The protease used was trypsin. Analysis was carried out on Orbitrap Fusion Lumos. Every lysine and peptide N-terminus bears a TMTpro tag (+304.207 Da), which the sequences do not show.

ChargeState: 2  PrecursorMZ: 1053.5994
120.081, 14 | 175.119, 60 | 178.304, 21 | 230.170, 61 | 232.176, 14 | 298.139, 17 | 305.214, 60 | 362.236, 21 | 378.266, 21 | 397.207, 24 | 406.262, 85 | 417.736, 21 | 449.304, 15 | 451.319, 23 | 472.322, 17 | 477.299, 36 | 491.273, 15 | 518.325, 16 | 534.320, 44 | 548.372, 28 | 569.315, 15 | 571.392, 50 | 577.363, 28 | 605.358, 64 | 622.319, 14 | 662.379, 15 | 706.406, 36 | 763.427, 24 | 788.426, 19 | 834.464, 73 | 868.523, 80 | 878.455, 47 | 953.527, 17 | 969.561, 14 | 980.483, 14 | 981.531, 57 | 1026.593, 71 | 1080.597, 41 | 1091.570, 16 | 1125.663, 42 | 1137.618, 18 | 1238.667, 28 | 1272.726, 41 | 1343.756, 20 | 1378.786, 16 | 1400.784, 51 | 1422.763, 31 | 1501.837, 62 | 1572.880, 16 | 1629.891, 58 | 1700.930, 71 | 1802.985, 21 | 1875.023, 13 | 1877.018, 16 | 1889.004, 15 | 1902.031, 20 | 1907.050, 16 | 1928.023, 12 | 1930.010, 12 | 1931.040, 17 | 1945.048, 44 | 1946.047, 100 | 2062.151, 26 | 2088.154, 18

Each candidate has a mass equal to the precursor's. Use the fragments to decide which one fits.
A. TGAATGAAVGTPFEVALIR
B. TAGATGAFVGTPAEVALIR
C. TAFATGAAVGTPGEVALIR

Answer: B
In terms of matched b and y ions, the counts are 15 for A, 25 for B and 8 for C.

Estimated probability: 0.99
Ions assigned: 175.119 [y1]; 472.322 [y4]; 571.392 [y5]; 868.523 [y8]; 969.561 [y9]; 1026.593 [y10]; 1125.663 [y11]; 1272.726 [y12]; 1343.756 [y13]; 1400.784 [y14]; 1501.837 [y15]; 1572.880 [y16]; 1629.891 [y17]; 1700.930 [y18]; 406.262 [b1]; 477.299 [b2]; 534.320 [b3]; 605.358 [b4]; 706.406 [b5]; 763.427 [b6]; 834.464 [b7]; 981.531 [b8]; 1080.597 [b9]; 1137.618 [b10]; 1238.667 [b11]; 378.266 [a1]; 449.304 [a2]; 577.363 [a4]; 298.139 [internal PAE]; 397.207 [internal PAEV]; 120.081 [imm F]; 305.214 [intact tag]